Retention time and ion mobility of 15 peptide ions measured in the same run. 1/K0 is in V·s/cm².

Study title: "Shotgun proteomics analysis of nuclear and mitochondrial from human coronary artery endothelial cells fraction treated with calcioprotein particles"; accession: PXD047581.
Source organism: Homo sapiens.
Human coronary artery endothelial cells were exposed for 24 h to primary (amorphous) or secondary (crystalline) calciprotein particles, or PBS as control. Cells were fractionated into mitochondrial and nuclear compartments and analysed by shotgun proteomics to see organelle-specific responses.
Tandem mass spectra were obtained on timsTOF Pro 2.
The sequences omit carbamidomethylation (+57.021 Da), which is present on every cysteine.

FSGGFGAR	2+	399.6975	11.9	0.726
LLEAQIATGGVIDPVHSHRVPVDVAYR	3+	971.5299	35.3	1.065
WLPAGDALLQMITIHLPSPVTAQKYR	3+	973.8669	52.2	1.123
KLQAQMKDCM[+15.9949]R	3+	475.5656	7.3	0.768
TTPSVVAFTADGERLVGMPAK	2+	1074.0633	39.9	1.315
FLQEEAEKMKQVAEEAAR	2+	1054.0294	32.6	1.248
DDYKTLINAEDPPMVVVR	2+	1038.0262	39.4	1.178
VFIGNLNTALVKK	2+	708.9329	28.8	1.047
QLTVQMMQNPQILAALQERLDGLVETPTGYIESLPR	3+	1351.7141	52.9	1.192
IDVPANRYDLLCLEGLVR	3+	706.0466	46.0	0.893
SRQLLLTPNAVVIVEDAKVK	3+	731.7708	37.1	1.013
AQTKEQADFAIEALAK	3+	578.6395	26.9	0.865
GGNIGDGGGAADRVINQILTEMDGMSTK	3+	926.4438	51.0	0.985
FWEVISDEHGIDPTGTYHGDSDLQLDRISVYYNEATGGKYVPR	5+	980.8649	45.0	1.137
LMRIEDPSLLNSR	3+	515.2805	27.7	0.772